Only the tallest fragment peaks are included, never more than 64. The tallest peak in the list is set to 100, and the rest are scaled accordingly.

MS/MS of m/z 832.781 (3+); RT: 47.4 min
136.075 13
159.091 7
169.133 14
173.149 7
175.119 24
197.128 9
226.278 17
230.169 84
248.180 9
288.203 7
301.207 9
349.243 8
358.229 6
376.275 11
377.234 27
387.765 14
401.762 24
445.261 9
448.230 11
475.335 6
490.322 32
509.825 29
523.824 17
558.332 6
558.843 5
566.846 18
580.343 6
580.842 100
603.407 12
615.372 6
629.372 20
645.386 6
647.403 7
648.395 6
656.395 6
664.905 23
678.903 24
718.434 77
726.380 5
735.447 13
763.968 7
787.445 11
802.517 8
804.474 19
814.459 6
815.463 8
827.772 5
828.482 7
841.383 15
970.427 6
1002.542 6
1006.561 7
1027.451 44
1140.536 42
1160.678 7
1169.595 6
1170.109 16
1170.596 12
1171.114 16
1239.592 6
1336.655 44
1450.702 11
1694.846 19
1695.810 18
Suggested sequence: (+229.16)-AGSK(+229.16)PFNPVLGETYEC(+57.02)IR
Reliability: near certain, 99%
Not ruled out: none
PTMs: a TMT 6/10/11-plex tag on the N-terminus, a TMT 6/10/11-plex tag on K4 and carbamidomethylation on C16 | Elemental formula: C106[13C]8H180N26[15N]2O32S | Calculated monoisotopic mass: 2495.3248 Da | Explained intensity: 54% | Backbone bonds with an ion: 14 of 17 | Observed mass: 2495.321 Da | Order not shown by the fragments: P5-F6, T13-E15
Labelled peaks:
175.12  y1
288.20  y2
448.23  y3
841.38  y6
970.43  y7
1027.45  y8
1140.54  y9
1239.59  y10
1336.66  y11
1450.70  y12
301.21  b1
358.23  b2
445.26  b3
802.52  b4
401.76  b4 2+
523.82  b6 2+
1160.68  b7
580.84  b7 2+
629.37  b8 2+
678.90  b9 2+
735.45  b10 2+
763.97  b11 2+
828.48  b12 2+
169.13  internal PV-CO
197.13  internal PV
136.08  imm. Y
230.17  intact tag

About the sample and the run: The sample originates from Homo sapiens. Recorded for this sample: strain: SaOS-2; material: osteosarcoma cells; tmt mix: MST4 overexpression and empty vector control, three replicates each. Digestion was done with trypsin. Setup: Orbitrap Fusion, HCD.